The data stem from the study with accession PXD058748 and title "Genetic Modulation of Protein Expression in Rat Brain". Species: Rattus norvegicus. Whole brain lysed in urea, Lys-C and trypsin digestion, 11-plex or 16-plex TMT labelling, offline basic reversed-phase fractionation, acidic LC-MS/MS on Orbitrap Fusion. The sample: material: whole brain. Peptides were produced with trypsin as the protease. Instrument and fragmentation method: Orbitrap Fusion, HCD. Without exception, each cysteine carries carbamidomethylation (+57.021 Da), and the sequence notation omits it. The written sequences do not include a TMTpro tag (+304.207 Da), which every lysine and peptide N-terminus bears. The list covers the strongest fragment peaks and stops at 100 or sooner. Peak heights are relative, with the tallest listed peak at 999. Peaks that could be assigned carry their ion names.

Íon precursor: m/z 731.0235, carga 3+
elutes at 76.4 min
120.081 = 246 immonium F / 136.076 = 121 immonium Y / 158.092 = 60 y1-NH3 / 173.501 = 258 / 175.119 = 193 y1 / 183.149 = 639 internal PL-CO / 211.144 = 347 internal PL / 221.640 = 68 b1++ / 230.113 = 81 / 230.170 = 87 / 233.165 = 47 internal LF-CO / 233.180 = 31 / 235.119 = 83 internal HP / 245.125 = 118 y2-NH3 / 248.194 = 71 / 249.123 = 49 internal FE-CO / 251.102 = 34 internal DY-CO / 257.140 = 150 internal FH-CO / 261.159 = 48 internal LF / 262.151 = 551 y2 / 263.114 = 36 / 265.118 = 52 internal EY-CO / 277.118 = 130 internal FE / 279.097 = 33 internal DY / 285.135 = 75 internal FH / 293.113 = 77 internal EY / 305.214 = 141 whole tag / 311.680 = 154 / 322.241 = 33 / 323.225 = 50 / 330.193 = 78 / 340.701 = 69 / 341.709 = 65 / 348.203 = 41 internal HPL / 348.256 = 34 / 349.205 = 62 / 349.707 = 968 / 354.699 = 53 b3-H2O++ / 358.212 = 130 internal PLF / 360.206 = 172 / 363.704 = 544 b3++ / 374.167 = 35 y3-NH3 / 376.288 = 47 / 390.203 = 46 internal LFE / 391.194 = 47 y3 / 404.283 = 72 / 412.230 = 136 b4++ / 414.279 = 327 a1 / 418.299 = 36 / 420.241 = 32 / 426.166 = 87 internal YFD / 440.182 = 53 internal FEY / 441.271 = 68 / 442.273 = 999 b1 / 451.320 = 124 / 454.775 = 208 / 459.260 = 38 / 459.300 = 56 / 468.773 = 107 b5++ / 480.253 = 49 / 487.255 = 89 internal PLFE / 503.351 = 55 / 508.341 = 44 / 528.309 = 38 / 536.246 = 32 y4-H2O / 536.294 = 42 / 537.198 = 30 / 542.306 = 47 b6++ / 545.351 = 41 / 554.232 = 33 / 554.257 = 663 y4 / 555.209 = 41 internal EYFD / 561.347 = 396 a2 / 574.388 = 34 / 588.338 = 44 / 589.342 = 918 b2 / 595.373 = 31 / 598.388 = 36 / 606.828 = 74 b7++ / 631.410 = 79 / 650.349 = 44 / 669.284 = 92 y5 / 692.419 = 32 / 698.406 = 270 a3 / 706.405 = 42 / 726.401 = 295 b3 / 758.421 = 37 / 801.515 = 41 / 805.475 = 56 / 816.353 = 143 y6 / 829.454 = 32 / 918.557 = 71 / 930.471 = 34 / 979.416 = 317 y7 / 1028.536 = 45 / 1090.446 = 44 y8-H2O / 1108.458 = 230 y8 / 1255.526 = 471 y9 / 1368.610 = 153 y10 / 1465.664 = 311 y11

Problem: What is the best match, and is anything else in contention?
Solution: HFHPLFEYFDYESR (confidence 0.99)

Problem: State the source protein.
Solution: Vacuolar protein sorting-associated protein 35 (Vps35, A0A8I6AI89), residues 420 to 433.